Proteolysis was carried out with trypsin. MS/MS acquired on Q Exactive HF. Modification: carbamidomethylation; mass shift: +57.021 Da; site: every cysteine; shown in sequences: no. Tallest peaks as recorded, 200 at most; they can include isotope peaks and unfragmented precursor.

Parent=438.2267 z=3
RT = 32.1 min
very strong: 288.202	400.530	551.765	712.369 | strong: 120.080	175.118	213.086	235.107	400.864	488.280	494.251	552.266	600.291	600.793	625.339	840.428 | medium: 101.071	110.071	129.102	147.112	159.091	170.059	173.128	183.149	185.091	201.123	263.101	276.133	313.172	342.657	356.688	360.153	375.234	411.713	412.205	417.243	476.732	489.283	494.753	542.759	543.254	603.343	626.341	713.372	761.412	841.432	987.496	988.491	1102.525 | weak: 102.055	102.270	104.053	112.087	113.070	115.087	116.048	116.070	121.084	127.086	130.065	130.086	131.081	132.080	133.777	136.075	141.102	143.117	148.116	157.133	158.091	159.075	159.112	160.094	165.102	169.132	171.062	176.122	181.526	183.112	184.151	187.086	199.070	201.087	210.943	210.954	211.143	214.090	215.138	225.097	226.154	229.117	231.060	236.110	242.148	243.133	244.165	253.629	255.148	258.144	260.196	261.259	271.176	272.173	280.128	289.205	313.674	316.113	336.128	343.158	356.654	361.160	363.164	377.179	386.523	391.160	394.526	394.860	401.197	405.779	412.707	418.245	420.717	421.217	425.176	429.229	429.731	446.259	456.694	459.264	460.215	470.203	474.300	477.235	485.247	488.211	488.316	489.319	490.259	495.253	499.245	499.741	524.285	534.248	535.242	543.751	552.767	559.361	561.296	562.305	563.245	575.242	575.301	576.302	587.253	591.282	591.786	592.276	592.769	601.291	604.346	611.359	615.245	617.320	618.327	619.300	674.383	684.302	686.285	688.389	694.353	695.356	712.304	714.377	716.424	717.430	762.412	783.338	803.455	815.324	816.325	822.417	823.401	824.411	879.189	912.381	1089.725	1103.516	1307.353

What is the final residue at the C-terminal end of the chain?
The residue is arginine (R).

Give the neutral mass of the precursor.
By the relation M = (m/z − 1.00728) × 3, M is 1311.658 Da.

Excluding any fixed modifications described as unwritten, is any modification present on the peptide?
No modifications to list.

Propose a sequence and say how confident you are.
LPDFQSHAEIR
Match confidence: 0.99

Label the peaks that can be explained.
101.071 (immonium Q), 102.055 (immonium E), 110.071 (immonium H), 112.087 (immonium R-NH3), 120.080 (immonium F), 121.084 (immonium F isotope), 158.091 (y1-NH3), 175.118 (y1), 176.122 (y1 isotope), 183.149 (a2), 184.151 (a2 isotope), 185.091 (int(PD-CO)), 201.087 (int(AE)), 211.143 (b2), 213.086 (int(PD)), 214.090 (int(PD) isotope), 215.138 (int(EI-CO)), 225.097 (int(SH)), 235.107 (int(DF-CO)), 236.110 (int(DF-CO) isotope), 243.133 (int(EI)), 263.101 (int(DF)), 271.176 (y2-NH3), 276.133 (int(FQ)), 288.202 (y2), 289.205 (y2 isotope), 313.172 (y5 2+), 313.674 (y5 2+ isotope), 356.688 (y6 2+), 360.153 (int(PDF)), 361.160 (int(PDF) isotope), 363.164 (int(FQS)), 391.160 (int(DFQ)), 400.530 (y10 3+), 400.864 (y10 3+ isotope), 401.197 (y10 3+ 2nd isotope), 411.713 (y7-H2O 2+), 412.205 (y7-NH3 2+), 412.707 (y7-NH3 2+ isotope), 417.243 (y3), 418.245 (y3 isotope), 420.717 (y7 2+), 421.217 (y7 2+ isotope), 425.176 (int(SHAE)), 485.247 (y8-H2O 2+), 488.211 (int(PDFQ)), 488.280 (y4), 489.283 (y4 isotope), 494.251 (y8 2+), 494.753 (y8 2+ isotope), 495.253 (y8 2+ 2nd isotope), 542.759 (y9-H2O 2+), 543.254 (y9-NH3 2+), 543.751 (y9-NH3 2+ isotope), 551.765 (y9 2+), 552.266 (y9 2+ isotope), 552.767 (y9 2+ 2nd isotope), 575.242 (int(PDFQS)), 591.282 (y10-H2O 2+), 591.786 (y10-H2O 2+ isotope), 600.291 (y10 2+), 600.793 (y10 2+ isotope), 601.291 (y10 2+ 2nd isotope), 625.339 (y5), 626.341 (y5 isotope), 694.353 (y6-H2O), 712.304 (int(PDFQSH)), 712.369 (y6), 713.372 (y6 isotope), 714.377 (y6 2nd isotope), 822.417 (y7-H2O), 823.401 (y7-NH3), 824.411 (y7-NH3 isotope), 840.428 (y7), 841.432 (y7 isotope), 987.496 (y8), 988.491 (y8 isotope), 1102.525 (y9)